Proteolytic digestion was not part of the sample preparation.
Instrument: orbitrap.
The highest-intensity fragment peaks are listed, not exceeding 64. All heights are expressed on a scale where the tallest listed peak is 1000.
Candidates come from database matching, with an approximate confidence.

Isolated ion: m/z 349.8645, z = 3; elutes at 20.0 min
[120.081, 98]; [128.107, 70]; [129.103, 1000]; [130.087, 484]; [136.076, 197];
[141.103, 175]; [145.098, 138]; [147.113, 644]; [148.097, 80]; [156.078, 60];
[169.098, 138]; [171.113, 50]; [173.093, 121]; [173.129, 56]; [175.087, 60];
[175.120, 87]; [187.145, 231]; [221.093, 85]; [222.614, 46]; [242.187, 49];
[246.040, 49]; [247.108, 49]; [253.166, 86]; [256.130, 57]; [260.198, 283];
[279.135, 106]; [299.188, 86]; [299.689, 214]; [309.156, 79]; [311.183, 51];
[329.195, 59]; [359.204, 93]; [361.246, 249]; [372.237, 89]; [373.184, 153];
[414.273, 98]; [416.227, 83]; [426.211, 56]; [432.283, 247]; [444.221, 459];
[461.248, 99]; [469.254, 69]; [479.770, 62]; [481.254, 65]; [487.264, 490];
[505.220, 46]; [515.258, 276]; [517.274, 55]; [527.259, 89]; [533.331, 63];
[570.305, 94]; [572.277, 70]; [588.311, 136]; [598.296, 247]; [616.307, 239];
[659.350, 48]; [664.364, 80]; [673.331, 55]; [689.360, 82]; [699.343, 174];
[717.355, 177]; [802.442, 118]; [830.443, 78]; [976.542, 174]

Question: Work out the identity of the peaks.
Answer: 147.113 is y1 +K | 260.198 is y2 +L | 361.246 is y3 +T | 432.283 is y4 +A | 533.331 is y5 +T | 976.542 is y9 | 173.093 is b2 +AT | 329.195 is b3 +R | 444.221 is b4 +D | 222.614 is b4(2+) | 515.258 is b5 +A | 616.307 is b6 +T | 129.103 is y1-H2O | 130.087 is y1-NH3 | 242.187 is y2-H2O | 414.273 is y4-H2O | 479.770 is y9-H2O(2+) | 311.183 is b3-H2O | 426.211 is b4-H2O | 598.296 is b6-H2O | 145.098 is a2 | 416.227 is a4 | 487.264 is a5 | 588.311 is a6 | 373.184 is int. TRD

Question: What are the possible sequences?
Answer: ATRDATATLK
Match confidence: high

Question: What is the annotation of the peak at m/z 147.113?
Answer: Identity of m/z 147.113: y1 - the last residue (K), charge 1+.

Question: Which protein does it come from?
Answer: Iroquois-class homeodomain protein IRX-5 (IRX5, P78411), residues 120 to 129; number of other genes with the same peptide: 1.

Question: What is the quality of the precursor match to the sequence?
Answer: The m/z should be 349.8646 in theory, so the error is -0.3 ppm.

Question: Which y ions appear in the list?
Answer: y1, y2, y3, y4, y5 and y9.